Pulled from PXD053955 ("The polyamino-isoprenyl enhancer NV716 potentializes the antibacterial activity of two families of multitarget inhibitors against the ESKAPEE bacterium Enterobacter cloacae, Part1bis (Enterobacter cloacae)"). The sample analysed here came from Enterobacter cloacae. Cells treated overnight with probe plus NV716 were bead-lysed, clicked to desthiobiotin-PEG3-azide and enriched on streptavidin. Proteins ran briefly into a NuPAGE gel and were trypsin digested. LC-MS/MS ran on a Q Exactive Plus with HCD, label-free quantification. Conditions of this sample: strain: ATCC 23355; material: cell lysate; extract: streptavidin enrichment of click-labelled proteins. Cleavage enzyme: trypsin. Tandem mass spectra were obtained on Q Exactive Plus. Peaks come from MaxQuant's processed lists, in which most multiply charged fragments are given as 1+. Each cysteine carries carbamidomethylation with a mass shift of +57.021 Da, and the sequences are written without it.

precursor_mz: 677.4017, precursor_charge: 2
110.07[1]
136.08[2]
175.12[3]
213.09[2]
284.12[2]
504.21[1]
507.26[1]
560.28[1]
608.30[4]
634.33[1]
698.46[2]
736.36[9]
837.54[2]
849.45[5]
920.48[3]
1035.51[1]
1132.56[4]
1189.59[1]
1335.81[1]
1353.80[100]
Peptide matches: {"SANQVRPVILTR": 0.60, "something else": 0.40}
Precursor neutral mass: 1352.789 Da
Ion assignments: p = 1353.80, b7-NH3 = 736.36, y1 = 175.12, y6 = 698.46, y7-NH3 = 837.54